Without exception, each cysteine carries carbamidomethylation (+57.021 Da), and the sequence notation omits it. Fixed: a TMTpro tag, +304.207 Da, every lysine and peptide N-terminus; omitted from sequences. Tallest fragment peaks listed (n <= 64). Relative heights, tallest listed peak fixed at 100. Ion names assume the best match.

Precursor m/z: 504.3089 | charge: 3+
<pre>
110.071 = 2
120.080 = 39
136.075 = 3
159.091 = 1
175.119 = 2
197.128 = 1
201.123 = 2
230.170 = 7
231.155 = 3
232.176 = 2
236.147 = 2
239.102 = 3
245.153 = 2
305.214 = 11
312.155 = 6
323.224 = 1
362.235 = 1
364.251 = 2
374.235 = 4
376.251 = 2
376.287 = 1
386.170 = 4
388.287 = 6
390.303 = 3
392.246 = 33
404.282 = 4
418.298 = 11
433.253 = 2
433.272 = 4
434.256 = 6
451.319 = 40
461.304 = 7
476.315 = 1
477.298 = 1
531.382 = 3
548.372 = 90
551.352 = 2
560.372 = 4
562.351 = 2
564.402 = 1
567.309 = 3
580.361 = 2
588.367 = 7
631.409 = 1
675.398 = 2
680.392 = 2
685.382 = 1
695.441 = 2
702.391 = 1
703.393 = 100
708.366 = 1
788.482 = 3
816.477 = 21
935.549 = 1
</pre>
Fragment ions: 451.319 y1 +K, 548.372 y2 +P, 695.441 y3 +F, 392.246 b1 +S, 588.367 b3 +PV, 703.393 b4 +D, 816.477 b5 +L, 685.382 b4-H2O, 364.251 a1, 461.304 a2, 560.372 a3, 675.398 a4, 788.482 a5, 197.128 internal PV, 312.155 internal PVD, 120.080 imm. F, 305.214 cleaved tag
Best match: SPVDLFPK, high
Formula: C59[13C]14H117N11[15N]4O18
Backbone bonds with an ion: 6 of 7
Source protein: tRNA methyltransferase 10 homolog C (Trmt10c, Q3UFY8)
Location: 272-279
Species: Mus musculus
Stretches of unproven order: P2-V3

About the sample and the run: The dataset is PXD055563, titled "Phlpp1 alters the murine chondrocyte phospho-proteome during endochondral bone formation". Taxonomy: Mus musculus. Experimental condition: material: chondrocytes; extract: total protein (unenriched); fraction: 03. The digest was prepared with trypsin. Acquired on Orbitrap Fusion Lumos.